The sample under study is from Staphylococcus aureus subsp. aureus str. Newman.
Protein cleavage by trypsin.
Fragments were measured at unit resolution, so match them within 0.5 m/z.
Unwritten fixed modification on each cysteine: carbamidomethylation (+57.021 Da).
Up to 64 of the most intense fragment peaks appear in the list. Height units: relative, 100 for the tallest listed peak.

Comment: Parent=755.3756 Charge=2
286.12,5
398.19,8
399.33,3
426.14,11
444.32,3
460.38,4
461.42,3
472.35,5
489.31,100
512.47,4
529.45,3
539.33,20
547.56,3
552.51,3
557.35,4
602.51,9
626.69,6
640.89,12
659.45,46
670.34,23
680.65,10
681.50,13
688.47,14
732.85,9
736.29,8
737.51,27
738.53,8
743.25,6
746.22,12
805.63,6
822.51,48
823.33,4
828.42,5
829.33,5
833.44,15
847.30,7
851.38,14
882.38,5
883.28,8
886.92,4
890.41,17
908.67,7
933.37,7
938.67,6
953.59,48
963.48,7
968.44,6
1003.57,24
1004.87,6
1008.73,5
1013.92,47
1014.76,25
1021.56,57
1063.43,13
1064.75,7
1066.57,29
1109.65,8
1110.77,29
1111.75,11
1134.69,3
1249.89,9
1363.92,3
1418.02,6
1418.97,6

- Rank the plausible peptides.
  ESGGLLMYGIPNMK, probability 0.99

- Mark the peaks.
  b5-H2O+ at 426.14, b5+ at 444.32, y4-NH3+ at 472.35, y4+ at 489.31, a6+ at 529.45, b6-H2O+ at 539.33, b6+ at 557.35, y5+ at 602.51, y6+ at 659.45, b7-H2O+ at 670.34, b7+ at 688.47, parent-H2O++ at 746.22, y7+ at 822.51, y7+ M+1 at 823.33, b8-H2O+ at 833.44, b8+ at 851.38, b9-H2O+ at 890.41, y8+ at 953.59, b10-H2O+ at 1003.57, b10+ at 1021.56, y9+ at 1066.57

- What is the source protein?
  Glutamate synthase, small subunit (gltD, A0A0H3K6D0), residues 186 to 199.

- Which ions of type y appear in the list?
  y4, y5, y6, y7, y8 and y9.

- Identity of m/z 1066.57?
  m/z 1066.57 is y9+: the last 9 residues (LMYGIPNMK), charge 1+.

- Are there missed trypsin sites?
  There are none.